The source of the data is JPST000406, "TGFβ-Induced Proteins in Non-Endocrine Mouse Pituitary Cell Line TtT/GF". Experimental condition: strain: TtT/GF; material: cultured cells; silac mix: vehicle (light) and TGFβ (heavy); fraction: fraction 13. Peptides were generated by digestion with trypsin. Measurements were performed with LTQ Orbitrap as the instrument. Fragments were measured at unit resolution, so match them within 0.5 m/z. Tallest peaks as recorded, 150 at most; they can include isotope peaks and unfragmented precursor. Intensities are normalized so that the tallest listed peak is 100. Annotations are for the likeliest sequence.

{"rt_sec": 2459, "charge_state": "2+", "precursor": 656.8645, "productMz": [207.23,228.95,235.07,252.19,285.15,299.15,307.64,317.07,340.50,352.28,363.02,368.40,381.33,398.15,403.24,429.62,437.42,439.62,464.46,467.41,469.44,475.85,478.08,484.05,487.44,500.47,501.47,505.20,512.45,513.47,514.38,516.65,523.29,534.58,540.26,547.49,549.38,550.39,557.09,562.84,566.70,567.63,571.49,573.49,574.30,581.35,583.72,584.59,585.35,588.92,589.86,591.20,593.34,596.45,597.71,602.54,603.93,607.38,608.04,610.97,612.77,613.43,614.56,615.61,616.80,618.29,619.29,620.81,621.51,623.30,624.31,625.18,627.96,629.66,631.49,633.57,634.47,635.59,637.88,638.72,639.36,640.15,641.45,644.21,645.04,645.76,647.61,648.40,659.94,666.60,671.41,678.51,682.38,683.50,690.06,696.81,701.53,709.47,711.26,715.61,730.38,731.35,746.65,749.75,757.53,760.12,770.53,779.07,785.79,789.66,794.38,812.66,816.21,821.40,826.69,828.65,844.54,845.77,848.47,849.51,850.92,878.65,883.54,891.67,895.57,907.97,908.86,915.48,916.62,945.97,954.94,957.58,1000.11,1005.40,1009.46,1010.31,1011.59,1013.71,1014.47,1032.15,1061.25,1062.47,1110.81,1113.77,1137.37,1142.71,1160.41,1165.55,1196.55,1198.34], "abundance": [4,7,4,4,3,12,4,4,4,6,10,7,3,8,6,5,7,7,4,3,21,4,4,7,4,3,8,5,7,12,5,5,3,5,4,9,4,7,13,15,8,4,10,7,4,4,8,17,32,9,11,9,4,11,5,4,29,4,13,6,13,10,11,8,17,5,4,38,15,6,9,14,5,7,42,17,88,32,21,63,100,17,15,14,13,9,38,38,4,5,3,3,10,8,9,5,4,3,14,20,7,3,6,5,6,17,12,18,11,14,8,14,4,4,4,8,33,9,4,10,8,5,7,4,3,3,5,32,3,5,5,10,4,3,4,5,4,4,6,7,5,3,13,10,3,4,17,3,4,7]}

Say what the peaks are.
y4 = 501.47, y5 = 602.54, y6 = 715.61, y7 = 844.54, y8 = 915.48, b3 = 299.15, b5 = 469.44, b8 = 812.66, y5-NH3 = 585.35, b4-NH3 = 381.33, b6-NH3 = 581.35, b9-H2O = 957.58, p-H2O++ = 647.61, y8 M+1 = 916.62

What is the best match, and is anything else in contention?
VAQVAEITYGQK(+6)
Probability: 99%

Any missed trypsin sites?
Count: 0.